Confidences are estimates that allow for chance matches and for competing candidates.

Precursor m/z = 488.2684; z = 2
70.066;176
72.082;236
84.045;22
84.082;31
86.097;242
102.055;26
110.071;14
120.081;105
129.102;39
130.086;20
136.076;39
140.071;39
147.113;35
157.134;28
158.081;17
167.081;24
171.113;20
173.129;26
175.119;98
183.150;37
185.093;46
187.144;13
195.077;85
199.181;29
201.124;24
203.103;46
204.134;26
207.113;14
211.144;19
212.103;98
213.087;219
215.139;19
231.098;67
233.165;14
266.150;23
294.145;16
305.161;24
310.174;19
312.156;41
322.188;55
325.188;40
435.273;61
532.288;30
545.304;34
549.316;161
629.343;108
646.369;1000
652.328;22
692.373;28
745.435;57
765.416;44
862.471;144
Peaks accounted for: y1 +R 175.119 | y2 +F 322.188 | y3 +I 435.273 | y4 +N 549.316 | y5 +P 646.369 | y6 +V 745.435 | b2 +ET 231.098 | y2-NH3 305.161 | y4-NH3 532.288 | y5-NH3 629.343 | b2-H2O 213.087 | b3-H2O 312.156 | a1 102.055 | a2 203.103 | internal TV-CO 173.129 | internal TV 201.124 | internal PN 212.103 | internal PNI 325.188 | imm. P 70.066 | imm. V 72.082 | imm. E-H2O 84.045 | imm. L/I 86.097 | imm. F 120.081
Proposed sequence: ETVPNIFR
Confidence: 99%
Other contenders: n/a
Mods: none | Chemical formula: C44H70N12O13 | Monoisotopic mass: 974.5185 Da | Precursor error: +3.8 ppm | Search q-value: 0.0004 | Organism: Sordaria macrospora | Order not fixed by the main ion series: E1-T2

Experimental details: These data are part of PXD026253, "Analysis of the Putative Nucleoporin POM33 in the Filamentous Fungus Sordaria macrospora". Species: Sordaria macrospora. Conditions of this sample: material: mycelium; medium: biomalt maize medium (BMM), liquid; time: 3 days growth; extract: anti-TagRFP-T pulldown, in-gel tryptic digest. Protease for the digest: trypsin. Data were collected on Q Exactive HF. These are deconvoluted peaks, so an ion of higher charge, the precursor included, can appear at its 1+ m/z.